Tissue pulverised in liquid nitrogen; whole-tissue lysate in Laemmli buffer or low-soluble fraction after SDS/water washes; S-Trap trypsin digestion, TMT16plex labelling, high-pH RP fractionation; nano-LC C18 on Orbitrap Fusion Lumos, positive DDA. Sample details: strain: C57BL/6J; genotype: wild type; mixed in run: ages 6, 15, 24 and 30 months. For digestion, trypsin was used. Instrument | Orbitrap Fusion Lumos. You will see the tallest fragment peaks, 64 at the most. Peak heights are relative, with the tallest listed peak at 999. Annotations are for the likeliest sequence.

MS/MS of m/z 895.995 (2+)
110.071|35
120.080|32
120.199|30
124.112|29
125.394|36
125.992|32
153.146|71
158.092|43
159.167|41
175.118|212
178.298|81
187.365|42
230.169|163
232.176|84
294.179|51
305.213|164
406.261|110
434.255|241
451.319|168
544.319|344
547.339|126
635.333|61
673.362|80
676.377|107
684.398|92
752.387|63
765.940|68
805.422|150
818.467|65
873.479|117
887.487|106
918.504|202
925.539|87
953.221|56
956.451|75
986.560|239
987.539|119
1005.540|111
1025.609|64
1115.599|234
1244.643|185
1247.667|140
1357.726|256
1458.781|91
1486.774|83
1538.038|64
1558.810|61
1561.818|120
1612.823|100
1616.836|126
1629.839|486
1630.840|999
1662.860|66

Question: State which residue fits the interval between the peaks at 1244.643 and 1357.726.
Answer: The residue mass of leucine or isoleucine (L/I) is 113.084, which matches the gap of 113.083.

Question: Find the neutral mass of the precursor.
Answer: Taking the proton mass 1.00728 off the m/z and then multiplying by 2 gives 1789.975 Da.

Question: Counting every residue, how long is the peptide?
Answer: It has 13 residues.

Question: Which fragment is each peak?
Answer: 158.092 [y1-NH3], 175.118 [y1], 305.213 [cleaved tag], 406.261 [a1], 434.255 [b1], 544.319 [y5], 547.339 [b2], 673.362 [y6], 676.377 [b3], 805.422 [b4], 873.479 [y8], 887.487 [precursor-NH3^2], 918.504 [b5], 986.560 [y9], 1005.540 [b6], 1115.599 [y10], 1244.643 [y11], 1247.667 [b8], 1357.726 [y12]

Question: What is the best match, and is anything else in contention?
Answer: [TMTpro]-ELEELSLEAQGIR
Match confidence: 99%